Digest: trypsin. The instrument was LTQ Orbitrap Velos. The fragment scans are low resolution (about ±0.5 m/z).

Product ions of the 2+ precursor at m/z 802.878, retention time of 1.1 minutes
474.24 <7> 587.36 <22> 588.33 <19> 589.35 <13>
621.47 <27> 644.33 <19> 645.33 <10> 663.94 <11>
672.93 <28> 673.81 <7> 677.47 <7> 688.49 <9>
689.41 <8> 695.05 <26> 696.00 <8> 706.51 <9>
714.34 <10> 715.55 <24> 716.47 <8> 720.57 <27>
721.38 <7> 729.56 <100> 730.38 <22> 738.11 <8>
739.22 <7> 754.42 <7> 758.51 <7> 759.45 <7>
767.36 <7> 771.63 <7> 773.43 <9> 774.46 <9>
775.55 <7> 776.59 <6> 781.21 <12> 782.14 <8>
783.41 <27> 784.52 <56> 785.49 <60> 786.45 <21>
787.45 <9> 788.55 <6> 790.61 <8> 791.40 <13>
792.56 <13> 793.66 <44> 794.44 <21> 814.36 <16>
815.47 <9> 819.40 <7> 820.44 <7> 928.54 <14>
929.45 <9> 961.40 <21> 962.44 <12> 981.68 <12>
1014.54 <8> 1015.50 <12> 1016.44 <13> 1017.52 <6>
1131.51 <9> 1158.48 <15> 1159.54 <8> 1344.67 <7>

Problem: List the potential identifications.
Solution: TDKEGIFHTEWLE, probability 0.99

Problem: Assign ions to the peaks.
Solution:
474.24	b4
644.33	b6
645.33	b6 isotope
672.93	b11++
677.47	y5
695.05	y11++
729.56	b12++
773.43	b7-H2O
791.40	b7
793.66	p-H2O++
814.36	y6
815.47	y6 isotope
928.54	b8
929.45	b8 isotope
961.40	y7
962.44	y7 isotope
1131.51	y9
1158.48	b10
1159.54	b10 isotope
1344.67	b11

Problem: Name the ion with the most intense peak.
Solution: m/z 729.56 is b12++: the first 12 residues (TDKEGIFHTEWL), charge 2+.

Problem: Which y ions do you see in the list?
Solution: y5, y6, y7, y9 and y11.

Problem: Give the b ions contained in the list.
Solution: b4, b6, b7, b8, b10, b11 and b12.

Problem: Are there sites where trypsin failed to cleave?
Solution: The missed-cleavage count is 1, with no cut after K3.